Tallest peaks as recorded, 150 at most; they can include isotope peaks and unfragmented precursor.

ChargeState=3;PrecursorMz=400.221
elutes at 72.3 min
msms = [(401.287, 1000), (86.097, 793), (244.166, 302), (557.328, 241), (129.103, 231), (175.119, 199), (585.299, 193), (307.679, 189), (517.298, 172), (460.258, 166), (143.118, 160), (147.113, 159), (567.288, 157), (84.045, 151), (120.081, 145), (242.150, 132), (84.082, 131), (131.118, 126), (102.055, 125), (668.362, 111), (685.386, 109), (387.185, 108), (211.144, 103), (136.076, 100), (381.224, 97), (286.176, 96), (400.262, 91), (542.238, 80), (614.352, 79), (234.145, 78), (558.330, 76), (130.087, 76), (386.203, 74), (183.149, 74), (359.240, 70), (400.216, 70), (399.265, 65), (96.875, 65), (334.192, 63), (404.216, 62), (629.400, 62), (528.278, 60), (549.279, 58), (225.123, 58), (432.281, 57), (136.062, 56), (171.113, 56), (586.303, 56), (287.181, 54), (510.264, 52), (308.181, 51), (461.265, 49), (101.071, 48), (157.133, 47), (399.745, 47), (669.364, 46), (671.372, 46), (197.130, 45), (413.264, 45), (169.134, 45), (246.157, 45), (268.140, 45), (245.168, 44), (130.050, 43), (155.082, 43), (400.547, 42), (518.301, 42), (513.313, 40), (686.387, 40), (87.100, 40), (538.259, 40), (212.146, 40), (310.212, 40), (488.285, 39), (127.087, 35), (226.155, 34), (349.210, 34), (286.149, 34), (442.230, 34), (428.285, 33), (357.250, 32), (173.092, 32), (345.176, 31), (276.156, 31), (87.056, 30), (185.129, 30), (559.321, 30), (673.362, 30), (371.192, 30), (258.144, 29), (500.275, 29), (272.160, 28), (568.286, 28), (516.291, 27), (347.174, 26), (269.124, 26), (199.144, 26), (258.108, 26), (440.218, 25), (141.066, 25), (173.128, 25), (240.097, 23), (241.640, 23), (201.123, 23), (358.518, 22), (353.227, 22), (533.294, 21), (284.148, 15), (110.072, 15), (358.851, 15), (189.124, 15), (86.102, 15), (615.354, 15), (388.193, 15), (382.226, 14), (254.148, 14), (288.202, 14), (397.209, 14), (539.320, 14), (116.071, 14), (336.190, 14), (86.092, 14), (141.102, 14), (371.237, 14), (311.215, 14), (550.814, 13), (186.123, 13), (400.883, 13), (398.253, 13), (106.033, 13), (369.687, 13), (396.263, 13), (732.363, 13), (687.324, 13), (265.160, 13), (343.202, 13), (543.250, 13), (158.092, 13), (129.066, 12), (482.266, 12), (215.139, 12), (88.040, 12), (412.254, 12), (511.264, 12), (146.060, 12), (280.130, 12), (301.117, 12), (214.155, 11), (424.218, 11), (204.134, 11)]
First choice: ERLEGPLQEK, firm
Elemental formula: C51H87N15O18
Theoretical neutral mass: 1197.6354 Da
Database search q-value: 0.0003
Measured neutral mass: 1197.641 Da
Order not shown by the fragments: E1-R2, L3-E4
Peak identities: 84.045: immonium E-H2O | 84.082: immonium K-NH3 | 86.097: immonium L/I | 87.100: immonium L/I iso1 | 101.071: immonium Q | 102.055: a1 | 129.103: y1-H2O | 130.087: y1-NH3 | 147.113: y1 | 258.144: y2-H2O | 268.140: b2-H2O | 269.124: b2-NH3 | 276.156: y2 | 284.148: b5-H2O 2+ | 286.149: b2 | 307.679: y5 2+ | 308.181: y5 2+ iso1 | 336.190: y6 2+ | 371.192: int(LQE) | 371.237: a3 | 381.224: b3-H2O | 382.226: b3-H2O iso1 | 386.203: y3-H2O | 387.185: y3-NH3 | 397.209: int(LEGP) | 400.216: p 3+ | 400.547: p 3+ iso1 | 400.883: p 3+ iso2 | 404.216: y3 | 500.275: y4-NH3 | 510.264: b4-H2O | 511.264: b4-H2O iso1 | 517.298: y4 | 518.301: y4 iso1 | 528.278: b4 | 567.288: b5-H2O | 585.299: b5 | 586.303: b5 iso1 | 614.352: y5 | 615.354: y5 iso1 | 671.372: y6

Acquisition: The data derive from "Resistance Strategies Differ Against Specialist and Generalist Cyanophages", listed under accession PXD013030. Experimental condition: organism: Synechococcus; treatment: cyanophage infection. Peptides were produced with trypsin as the protease. Recorded with HCD fragmentation (instrument: Q Exactive).